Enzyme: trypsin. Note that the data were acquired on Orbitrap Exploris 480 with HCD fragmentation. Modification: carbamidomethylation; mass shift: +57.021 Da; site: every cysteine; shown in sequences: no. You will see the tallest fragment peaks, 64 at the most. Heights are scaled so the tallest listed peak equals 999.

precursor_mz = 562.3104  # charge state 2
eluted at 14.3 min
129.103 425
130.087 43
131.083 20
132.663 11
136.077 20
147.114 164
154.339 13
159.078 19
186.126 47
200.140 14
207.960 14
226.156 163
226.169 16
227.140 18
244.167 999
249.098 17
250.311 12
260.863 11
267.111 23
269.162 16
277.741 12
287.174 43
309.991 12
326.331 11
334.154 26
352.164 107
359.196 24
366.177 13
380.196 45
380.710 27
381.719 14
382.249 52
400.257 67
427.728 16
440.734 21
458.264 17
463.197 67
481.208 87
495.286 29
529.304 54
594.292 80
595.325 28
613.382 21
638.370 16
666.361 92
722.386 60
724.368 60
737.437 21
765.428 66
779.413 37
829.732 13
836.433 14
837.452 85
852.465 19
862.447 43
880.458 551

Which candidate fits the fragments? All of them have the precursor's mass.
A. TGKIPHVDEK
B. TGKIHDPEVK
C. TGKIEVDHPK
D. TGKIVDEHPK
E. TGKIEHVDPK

E, TGKIEHVDPK. How many b and y ions match? 6 for A, 7 for B, 11 for C, 9 for D and 15 for E.

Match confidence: 99%
Peak assignments: 129.103 (y1-18), 130.087 (y1-17), 131.083 (a2), 147.114 (y1), 159.078 (b2), 186.126 (int GK), 226.156 (y2-18), 227.140 (y2-17), 244.167 (y2), 249.098 (int EH-18), 267.111 (int EH), 269.162 (b3-18), 287.174 (b3), 352.164 (int HVD), 359.196 (y3), 366.177 (int EHV), 380.196 (int IEH), 382.249 (b4-18), 400.257 (b4), 440.734 (b8^2+), 458.264 (y4), 481.208 (int EHVD), 529.304 (b5), 595.325 (y5), 638.370 (a6), 666.361 (b6), 724.368 (y6), 737.437 (a7), 765.428 (b7), 837.452 (y7), 852.465 (a8), 862.447 (b8-18), 880.458 (b8)